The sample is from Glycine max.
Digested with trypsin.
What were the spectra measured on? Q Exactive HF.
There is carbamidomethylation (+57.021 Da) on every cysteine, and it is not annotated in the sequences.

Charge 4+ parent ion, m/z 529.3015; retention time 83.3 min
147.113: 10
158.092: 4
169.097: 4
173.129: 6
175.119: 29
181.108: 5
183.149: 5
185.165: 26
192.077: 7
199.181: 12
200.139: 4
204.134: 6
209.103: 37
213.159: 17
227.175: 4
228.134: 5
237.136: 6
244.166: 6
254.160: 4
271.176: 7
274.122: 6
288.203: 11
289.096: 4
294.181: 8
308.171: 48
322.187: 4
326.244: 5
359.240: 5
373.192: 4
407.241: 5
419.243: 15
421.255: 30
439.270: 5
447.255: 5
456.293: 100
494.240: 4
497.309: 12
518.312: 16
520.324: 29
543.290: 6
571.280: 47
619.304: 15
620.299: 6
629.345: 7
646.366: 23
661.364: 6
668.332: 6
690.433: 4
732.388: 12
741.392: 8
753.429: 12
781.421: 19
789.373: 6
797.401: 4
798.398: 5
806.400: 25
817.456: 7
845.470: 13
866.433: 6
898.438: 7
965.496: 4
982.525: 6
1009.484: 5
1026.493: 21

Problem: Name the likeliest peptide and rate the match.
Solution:
1) AHVIVIGATNRPNSIDPALR [99%]

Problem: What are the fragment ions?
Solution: y1-NH3 (158.092), internal PA (169.097), y1 (175.119), a2 (181.108), internal VI-CO (185.165), b2 (209.103), internal VI (213.159), internal HV (237.136), internal RP (254.160), y2-NH3 (271.176), y2 (288.203), b3 (308.171), internal IVI (326.244), y3 (359.240), b4 (421.255), y4-NH3 (439.270), y4 (456.293), b5 (520.324), b7 (690.433), y14-H2O²⁺ (732.388), y14²⁺ (741.392), y7-H2O (753.429), y9-NH3 (965.496), y9 (982.525)

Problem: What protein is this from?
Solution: Cell division cycle protein 48 homolog (CDC48, P54774), residues 343 to 362; it is shared, with other genes numbering 6.